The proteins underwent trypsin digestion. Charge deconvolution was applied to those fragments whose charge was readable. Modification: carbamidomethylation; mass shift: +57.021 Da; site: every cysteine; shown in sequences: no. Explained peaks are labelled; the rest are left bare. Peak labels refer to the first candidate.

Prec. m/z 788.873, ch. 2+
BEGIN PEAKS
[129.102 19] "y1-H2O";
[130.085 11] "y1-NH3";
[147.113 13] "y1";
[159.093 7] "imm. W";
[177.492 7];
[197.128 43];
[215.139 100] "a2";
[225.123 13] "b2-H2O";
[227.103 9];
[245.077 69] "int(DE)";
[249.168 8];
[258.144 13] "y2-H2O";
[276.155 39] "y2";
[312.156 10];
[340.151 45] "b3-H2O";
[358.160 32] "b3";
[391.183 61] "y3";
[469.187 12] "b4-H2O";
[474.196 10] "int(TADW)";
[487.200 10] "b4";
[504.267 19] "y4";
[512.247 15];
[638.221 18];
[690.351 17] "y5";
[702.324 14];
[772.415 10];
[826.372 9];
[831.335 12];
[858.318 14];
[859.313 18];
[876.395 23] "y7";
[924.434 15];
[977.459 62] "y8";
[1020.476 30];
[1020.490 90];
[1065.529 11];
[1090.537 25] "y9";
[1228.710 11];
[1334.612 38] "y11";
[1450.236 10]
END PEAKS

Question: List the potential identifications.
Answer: EIDELTADWLN[+0.9840]EK, secure

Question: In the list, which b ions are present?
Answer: b3 and b4.